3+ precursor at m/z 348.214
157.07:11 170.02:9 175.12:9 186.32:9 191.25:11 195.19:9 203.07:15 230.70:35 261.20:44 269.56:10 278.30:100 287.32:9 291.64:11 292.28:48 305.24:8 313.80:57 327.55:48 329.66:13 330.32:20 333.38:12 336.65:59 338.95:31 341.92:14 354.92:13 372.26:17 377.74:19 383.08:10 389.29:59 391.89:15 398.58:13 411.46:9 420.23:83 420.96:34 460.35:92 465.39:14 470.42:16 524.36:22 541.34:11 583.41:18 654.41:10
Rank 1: LKDLLAQGGK - 0.99
Mods: none
Chemical formula: C46H83N13O14
Cleavages seen: 6 of 9
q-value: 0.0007
Observed mass: 1041.620 Da
Fragment assignments:
* 195.19 = y4++
* 230.70 = y5++
* 261.20 = y3
* 287.32 = y6++
* 292.28 = b5++
* 327.55 = b6++
* 372.26 = y4-NH3
* 389.29 = y4
* 391.89 = b7++
* 411.46 = b8-H2O++
* 420.23 = b8++
* 460.35 = y5
* 465.39 = y9++
* 470.42 = b4
* 583.41 = b5
* 654.41 = b6

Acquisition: Origin (species): Magallana gigas. Conditions of this sample: material: gill mitochondria. Enzyme used for proteolysis: trypsin. For these spectra the fragmentation method was CID. Fragment tolerance: 0.5 m/z.